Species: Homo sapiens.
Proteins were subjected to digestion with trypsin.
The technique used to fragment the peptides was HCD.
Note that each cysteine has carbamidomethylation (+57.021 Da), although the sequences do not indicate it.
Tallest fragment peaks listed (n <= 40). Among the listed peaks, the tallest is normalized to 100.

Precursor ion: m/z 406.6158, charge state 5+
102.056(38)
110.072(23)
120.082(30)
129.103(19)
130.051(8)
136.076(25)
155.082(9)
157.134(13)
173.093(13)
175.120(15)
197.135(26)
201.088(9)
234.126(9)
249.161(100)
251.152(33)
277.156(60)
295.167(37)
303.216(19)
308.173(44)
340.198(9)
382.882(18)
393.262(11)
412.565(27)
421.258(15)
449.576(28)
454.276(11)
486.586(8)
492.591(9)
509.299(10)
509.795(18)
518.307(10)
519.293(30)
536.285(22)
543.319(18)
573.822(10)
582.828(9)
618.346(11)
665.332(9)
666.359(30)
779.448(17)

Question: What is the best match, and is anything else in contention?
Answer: LHGLDEEAEQKLFSEKR [99%]

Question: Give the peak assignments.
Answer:
  175.120 y1
  303.216 y2
  519.293 y4
  666.359 y5
  779.448 y6
  454.276 y7^2
  518.307 y8^2
  582.828 y9^2
  618.346 y10^2
  412.565 y10^3
  251.152 b2
  308.173 b3
  421.258 b4
  536.285 b5
  665.332 b6
  509.299 y8-H2O^2
  509.795 y8-NH3^2
  573.822 y9-H2O^2
  393.262 a4
  173.093 int EA-CO
  201.088 int EA
  102.056 E immonium
  110.072 H immonium
  120.082 F immonium

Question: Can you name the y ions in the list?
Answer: y1, y2, y4, y5, y6, y7, y8, y9 and y10.

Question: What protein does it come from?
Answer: DNA replication licensing factor MCM4 (MCM4, P33991), residues 429 to 445.

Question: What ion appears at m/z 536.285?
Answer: m/z 536.285 is labelled b5, which refers to the first 5 residues (LHGLD), charge 1+.